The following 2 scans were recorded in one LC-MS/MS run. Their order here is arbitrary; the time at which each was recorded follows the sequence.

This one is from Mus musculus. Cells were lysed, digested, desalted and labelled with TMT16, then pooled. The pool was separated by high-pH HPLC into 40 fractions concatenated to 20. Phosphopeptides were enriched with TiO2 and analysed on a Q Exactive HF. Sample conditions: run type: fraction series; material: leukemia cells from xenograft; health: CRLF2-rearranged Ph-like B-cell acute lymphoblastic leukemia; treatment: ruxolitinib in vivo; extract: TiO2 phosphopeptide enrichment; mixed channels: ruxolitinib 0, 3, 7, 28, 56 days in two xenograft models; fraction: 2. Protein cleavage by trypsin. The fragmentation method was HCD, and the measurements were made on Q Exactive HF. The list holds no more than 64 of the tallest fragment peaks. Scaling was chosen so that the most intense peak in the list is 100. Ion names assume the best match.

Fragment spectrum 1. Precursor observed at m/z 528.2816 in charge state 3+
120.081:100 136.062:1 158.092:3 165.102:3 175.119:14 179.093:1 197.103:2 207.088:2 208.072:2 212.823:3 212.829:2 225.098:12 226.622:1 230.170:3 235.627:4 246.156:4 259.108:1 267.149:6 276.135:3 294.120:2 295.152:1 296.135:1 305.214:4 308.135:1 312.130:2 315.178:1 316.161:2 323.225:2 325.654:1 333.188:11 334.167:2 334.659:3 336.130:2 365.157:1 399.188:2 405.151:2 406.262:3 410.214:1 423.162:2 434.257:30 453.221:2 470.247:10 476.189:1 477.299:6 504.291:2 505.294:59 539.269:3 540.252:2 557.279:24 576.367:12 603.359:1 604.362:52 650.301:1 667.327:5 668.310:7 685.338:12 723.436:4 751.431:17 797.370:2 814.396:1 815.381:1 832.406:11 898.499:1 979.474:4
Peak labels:
120.081: Imm-F
158.092: y1-NH3
175.119: y1
197.103: SH-CO internal
207.088: SH-H2O internal
225.098: SH internal
226.622: y4-H2O(2+)
235.627: y4(2+)
246.156: y2
276.135: FQ internal
294.120: SHS-H2O internal
296.135: HSA internal
305.214: intact tag
312.130: SHS internal
315.178: y3-H2O
316.161: y3-NH3
333.188: y3
334.167: y6-H2O(2+)
334.659: y6-NH3(2+)
406.262: a1
434.257: b1
453.221: y4-NH3
470.247: y4
477.299: a2
505.294: b2
539.269: y5-H2O
540.252: y5-NH3
557.279: y5
576.367: a3
604.362: b3
667.327: y6-H2O
668.310: y6-NH3
685.338: y6
723.436: a4
751.431: b4
814.396: y7-H2O
815.381: y7-NH3
832.406: y7
898.499: b5
979.474: y8
Likeliest peptide: [+304.2071]-EAVFFQSHSAR
Reliability: 0.99
Eluted at 41.2 min

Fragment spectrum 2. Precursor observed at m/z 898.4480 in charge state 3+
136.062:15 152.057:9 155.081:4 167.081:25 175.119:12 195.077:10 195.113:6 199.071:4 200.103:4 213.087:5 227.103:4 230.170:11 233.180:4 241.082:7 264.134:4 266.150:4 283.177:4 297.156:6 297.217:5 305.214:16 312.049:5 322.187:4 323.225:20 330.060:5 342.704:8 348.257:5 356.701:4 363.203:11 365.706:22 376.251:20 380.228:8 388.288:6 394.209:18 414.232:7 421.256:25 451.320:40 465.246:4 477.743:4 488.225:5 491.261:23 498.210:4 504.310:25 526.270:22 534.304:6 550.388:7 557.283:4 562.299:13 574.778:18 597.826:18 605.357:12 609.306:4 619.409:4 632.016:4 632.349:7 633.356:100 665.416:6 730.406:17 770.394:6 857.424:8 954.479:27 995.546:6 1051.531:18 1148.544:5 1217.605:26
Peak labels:
175.119: y1
195.113: PP internal
200.103: AQ internal
213.087: PD internal
227.103: EP internal
266.150: PPA internal
297.156: PAQ internal
305.214: intact tag
322.187: y2
348.257: a1
363.203: PPPA internal
376.251: b1
394.209: PPAQ internal
421.256: y3
465.246: PPAQA internal
477.743: y8(2+)
491.261: PPPAQ internal
504.310: b2
526.270: y9(2+)
562.299: PPPAQA internal
605.357: a3
609.306: y11-H3PO4(2+)
633.356: b3
730.406: b4
770.394: y6
857.424: y7
954.479: y8
995.546: b7
1051.531: y9
1217.605: y11-H3PO4
Likeliest peptide: [+304.2071]-AQEPPPAQALAPS[+79.9663]PPSHPDVFR
Reliability: 0.90
Eluted at 73.2 min